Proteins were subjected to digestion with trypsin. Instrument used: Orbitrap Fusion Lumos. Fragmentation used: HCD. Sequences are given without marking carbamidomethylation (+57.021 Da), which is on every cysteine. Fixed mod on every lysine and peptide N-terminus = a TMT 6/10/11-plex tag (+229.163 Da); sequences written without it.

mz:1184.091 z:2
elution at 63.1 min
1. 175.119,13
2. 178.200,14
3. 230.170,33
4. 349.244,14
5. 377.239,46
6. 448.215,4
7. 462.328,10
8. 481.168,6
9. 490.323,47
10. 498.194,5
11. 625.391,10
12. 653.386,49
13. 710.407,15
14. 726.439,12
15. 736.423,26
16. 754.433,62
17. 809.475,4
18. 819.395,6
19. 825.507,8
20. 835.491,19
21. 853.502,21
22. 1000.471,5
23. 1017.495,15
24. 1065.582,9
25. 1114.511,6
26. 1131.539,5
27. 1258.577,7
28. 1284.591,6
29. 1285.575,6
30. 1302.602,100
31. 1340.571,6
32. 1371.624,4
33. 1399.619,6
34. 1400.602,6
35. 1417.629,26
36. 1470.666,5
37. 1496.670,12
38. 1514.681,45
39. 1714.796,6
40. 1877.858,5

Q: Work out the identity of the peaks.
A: 175.119 is y1, 230.170 is tag ion, 349.244 is a1, 377.239 is b1, 448.215 is y4, 462.328 is a2, 490.323 is b2, 498.194 is internal PN(+0.98)GNN, 625.391 is a3, 653.386 is b3, 726.439 is a4, 736.423 is b4-H2O, 754.433 is b4, 819.395 is y8, 825.507 is a5, 835.491 is b5-H2O, 853.502 is b5, 1000.471 is y10-NH3, 1017.495 is y10, 1065.582 is b7, 1114.511 is y11-NH3, 1131.539 is y11, 1284.591 is y13-H2O, 1285.575 is y13-NH3, 1302.602 is y13, 1399.619 is y14-H2O, 1400.602 is y14-NH3, 1417.629 is y14, 1496.670 is y15-H2O, 1514.681 is y15, 1714.796 is y17, 1877.858 is y18

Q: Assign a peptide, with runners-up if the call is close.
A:
1) FLYTVPN(+0.98)GNNPTGNSLTGDR, probability 0.99